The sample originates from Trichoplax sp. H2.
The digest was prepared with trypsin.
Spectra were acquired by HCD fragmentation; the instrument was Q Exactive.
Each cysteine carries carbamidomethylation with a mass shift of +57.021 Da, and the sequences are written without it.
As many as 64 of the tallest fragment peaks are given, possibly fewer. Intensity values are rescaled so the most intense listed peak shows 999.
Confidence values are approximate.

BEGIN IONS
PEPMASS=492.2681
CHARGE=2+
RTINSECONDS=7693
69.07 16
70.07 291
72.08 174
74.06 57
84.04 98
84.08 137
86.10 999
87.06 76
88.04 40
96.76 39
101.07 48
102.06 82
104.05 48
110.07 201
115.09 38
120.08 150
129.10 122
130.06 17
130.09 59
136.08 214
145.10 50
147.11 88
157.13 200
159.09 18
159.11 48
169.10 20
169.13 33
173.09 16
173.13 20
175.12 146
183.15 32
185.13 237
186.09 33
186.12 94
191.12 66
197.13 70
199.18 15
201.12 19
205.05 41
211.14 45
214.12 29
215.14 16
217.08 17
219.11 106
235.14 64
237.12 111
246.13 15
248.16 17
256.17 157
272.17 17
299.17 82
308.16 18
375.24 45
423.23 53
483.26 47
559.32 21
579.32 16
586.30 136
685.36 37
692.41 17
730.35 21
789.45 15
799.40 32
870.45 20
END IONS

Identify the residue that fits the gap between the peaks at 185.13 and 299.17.
The spacing comes out at 114.04. That corresponds to asparagine (N), residue mass 114.04.

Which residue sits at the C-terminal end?
The residue is arginine (R).

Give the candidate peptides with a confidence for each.
LANVYFTR
Assignment confidence: 99%
Also possible: -

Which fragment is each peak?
[(72.08, "imm V"), (74.06, "imm T"), (86.10, "imm L/I"), (87.06, "imm N"), (120.08, "imm F"), (136.08, "imm Y"), (157.13, "a2"), (175.12, "y1"), (185.13, "b2"), (186.09, "AN internal"), (186.12, "NV-CO internal"), (214.12, "NV internal"), (299.17, "b3"), (423.23, "y3"), (483.26, "p-H2O 2+"), (586.30, "y4"), (685.36, "y5"), (799.40, "y6"), (870.45, "y7")]

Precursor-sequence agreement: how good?
The deviation from the calculated m/z of 492.2691 is -2.0 ppm.

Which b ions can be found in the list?
b2 and b3.

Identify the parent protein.
Retinol dehydrogenase 14 (TRIADDRAFT_50666, B3S539, Trichoplax adhaerens), residues 207 to 214; it is shared, with other genes numbering 1.

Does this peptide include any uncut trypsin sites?
Zero missed sites.